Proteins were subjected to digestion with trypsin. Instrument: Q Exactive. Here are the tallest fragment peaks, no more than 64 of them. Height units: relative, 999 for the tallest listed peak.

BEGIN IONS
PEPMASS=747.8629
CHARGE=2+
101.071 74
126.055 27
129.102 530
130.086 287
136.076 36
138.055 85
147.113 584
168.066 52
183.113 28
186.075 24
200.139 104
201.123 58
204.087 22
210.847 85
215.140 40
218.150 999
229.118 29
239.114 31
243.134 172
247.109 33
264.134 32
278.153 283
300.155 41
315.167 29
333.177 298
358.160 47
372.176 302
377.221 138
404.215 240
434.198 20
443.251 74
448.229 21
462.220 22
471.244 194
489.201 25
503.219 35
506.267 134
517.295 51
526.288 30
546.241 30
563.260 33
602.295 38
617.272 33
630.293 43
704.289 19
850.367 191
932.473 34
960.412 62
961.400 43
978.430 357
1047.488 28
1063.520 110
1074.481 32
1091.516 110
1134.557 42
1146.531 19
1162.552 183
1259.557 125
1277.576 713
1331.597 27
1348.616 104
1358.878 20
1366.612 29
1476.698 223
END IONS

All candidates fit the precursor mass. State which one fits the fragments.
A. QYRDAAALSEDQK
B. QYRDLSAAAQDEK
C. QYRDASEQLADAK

Answer: C (QYRDASEQLADAK). A count of matched b and y ions gives 7 for A, 7 for B and 16 for C.

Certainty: confident, 99%
Identified fragments:
  147.113 y1
  218.150 y2
  333.177 y3
  404.215 y4
  517.295 y5
  932.473 y9
  1047.488 y10
  602.295 y11(2+)
  448.229 b3
  563.260 b4
  850.367 b7
  978.430 b8
  1091.516 b9
  1162.552 b10
  1277.576 b11
  1348.616 b12
  129.102 y1-18
  130.086 y1-17
  200.139 y2-18
  201.123 y2-17
  315.167 y3-18
  546.241 b4-17
  617.272 b5-17
  704.289 b6-17
  960.412 b8-18
  961.400 b8-17
  1074.481 b9-17
  1259.557 b11-18
  630.293 b11-18(2+)
  1331.597 b12-17
  101.071 a1
  264.134 a2
  1063.520 a9
  1134.557 a10
  300.155 LAD internal
  136.076 imm(Y)